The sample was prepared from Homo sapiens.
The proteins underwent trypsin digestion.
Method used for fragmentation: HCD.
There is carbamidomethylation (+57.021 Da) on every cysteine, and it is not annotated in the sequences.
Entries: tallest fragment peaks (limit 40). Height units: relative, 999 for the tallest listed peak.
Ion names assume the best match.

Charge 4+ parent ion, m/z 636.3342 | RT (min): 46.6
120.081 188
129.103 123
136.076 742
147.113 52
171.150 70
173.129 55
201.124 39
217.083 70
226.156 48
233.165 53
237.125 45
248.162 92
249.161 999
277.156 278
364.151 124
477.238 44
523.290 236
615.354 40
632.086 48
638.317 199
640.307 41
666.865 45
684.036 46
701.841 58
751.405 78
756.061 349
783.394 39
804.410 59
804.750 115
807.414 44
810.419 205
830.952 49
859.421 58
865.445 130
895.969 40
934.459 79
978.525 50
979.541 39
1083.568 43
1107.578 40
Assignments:
immonium F 120.081
y1-H2O 129.103
immonium Y 136.076
y1 147.113
int(TD) 217.083
int(PK) 226.156
y2 248.162
a2 249.161
b2 277.156
int(TDF) 364.151
int(TDFI) 477.238
y4 523.290
y5 638.317
b5 640.307
y11++ 666.865
y17+++ 684.036
y6 751.405
y19+++ 756.061
y20+++ 810.419
y14++ 830.952
y7 865.445
y8 978.525
y9 1107.578
Hits:
#1 IYTDFIEKEAPKEINIDFQTK (confidence 99%)
Molecular formula: C117H180N26O37
Calculated mass: 2541.3003 Da
Error: +2.9 ppm
Backbone bonds with an ion: 14 of 20
Protein: Regulator of G-protein signaling 2 (RGS2, P41220)
Residues: 135-155
Taxon: Homo sapiens
Order not fixed by the main ion series: T3-D4, I6-E7, K8-A10, P11-K12, F18-Q19